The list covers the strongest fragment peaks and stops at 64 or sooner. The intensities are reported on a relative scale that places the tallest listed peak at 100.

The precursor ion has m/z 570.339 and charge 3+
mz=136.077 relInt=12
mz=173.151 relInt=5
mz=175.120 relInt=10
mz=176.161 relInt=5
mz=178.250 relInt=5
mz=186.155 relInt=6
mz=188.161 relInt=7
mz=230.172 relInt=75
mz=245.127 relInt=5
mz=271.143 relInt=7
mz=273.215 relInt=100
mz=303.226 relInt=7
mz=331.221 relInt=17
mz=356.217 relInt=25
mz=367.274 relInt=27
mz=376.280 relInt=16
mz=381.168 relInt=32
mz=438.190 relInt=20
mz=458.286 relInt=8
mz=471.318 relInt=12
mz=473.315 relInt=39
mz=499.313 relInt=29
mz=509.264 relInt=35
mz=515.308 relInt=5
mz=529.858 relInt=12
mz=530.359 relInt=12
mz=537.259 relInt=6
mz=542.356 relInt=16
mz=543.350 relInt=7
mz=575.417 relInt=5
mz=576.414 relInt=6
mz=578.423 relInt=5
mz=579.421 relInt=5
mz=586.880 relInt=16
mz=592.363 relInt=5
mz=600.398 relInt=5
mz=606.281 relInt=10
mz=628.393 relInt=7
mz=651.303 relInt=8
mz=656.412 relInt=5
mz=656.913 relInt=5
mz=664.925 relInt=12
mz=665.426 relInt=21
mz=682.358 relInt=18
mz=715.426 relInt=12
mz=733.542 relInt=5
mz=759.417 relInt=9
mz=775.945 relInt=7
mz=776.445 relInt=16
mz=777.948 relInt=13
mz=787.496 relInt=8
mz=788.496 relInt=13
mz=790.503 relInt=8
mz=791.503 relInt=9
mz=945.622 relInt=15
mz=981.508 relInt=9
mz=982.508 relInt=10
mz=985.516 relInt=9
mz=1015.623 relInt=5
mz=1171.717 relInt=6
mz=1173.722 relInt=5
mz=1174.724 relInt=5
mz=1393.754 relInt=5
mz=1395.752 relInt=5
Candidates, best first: {"(tmt)-C(triox)GVNLPDK(tmt)K(tmt)": "probable"}
Modifications: a TMT 6/10/11-plex tag on the N-terminus, trioxidation on C1, a TMT 6/10/11-plex tag on K8 and a TMT 6/10/11-plex tag on K9
Molecular formula: C65[13C]12H132N15[15N]3O22S
Matched intensity: 40%
Bond coverage: 7 of 8
From protein: Large ribosomal subunit protein uL24 (rplX, Q250M1)
Residues: 104-112
Protein's organism: Desulfitobacterium hafniense
Fragment assignments:
mz=136.077 relInt=12 assignment=none
mz=173.151 relInt=5 assignment=none
mz=175.120 relInt=10 assignment=none
mz=176.161 relInt=5 assignment=none
mz=178.250 relInt=5 assignment=none
mz=186.155 relInt=6 assignment=none
mz=188.161 relInt=7 assignment=none
mz=230.172 relInt=75 assignment=whole tag
mz=245.127 relInt=5 assignment=none
mz=271.143 relInt=7 assignment=internal GVN
mz=273.215 relInt=100 assignment=none
mz=303.226 relInt=7 assignment=none
mz=331.221 relInt=17 assignment=none
mz=356.217 relInt=25 assignment=none
mz=367.274 relInt=27 assignment=y2^2+
mz=376.280 relInt=16 assignment=y1
mz=381.168 relInt=32 assignment=b1
mz=438.190 relInt=20 assignment=b2
mz=458.286 relInt=8 assignment=none
mz=471.318 relInt=12 assignment=none
mz=473.315 relInt=39 assignment=y4^2+
mz=499.313 relInt=29 assignment=none
mz=509.264 relInt=35 assignment=a3
mz=515.308 relInt=5 assignment=none
mz=529.858 relInt=12 assignment=y5^2+
mz=530.359 relInt=12 assignment=y5^2+ M+1
mz=537.259 relInt=6 assignment=b3
mz=542.356 relInt=16 assignment=none
mz=543.350 relInt=7 assignment=none
mz=575.417 relInt=5 assignment=none
mz=576.414 relInt=6 assignment=none
mz=578.423 relInt=5 assignment=none
mz=579.421 relInt=5 assignment=none
mz=586.880 relInt=16 assignment=y6^2+
mz=592.363 relInt=5 assignment=none
mz=600.398 relInt=5 assignment=none
mz=606.281 relInt=10 assignment=none
mz=628.393 relInt=7 assignment=none
mz=651.303 relInt=8 assignment=b4
mz=656.412 relInt=5 assignment=y8-NH3^2+
mz=656.913 relInt=5 assignment=y8-NH3^2+ M+1
mz=664.925 relInt=12 assignment=y8^2+
mz=665.426 relInt=21 assignment=none
mz=682.358 relInt=18 assignment=none
mz=715.426 relInt=12 assignment=none
mz=733.542 relInt=5 assignment=y2
mz=759.417 relInt=9 assignment=none
mz=775.945 relInt=7 assignment=none
mz=776.445 relInt=16 assignment=none
mz=777.948 relInt=13 assignment=none
mz=787.496 relInt=8 assignment=none
mz=788.496 relInt=13 assignment=none
mz=790.503 relInt=8 assignment=none
mz=791.503 relInt=9 assignment=none
mz=945.622 relInt=15 assignment=y4
mz=981.508 relInt=9 assignment=none
mz=982.508 relInt=10 assignment=none
mz=985.516 relInt=9 assignment=none
mz=1015.623 relInt=5 assignment=none
mz=1171.717 relInt=6 assignment=none
mz=1173.722 relInt=5 assignment=none
mz=1174.724 relInt=5 assignment=none
mz=1393.754 relInt=5 assignment=none
mz=1395.752 relInt=5 assignment=none

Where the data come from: Organism of origin: Desulfitobacterium hafniense DCB-2. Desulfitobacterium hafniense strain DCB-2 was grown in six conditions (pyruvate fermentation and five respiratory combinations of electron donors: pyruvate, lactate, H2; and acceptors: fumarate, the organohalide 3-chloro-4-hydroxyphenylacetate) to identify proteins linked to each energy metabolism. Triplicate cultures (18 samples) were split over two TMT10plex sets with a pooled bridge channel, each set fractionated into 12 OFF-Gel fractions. Experimental condition: strain: DCB-2; material: cells; extract: OFF-Gel peptide fraction; fraction: 11. The peptides result from digestion with trypsin. The instrument in this experiment was Orbitrap Fusion Lumos; ions were fragmented by HCD.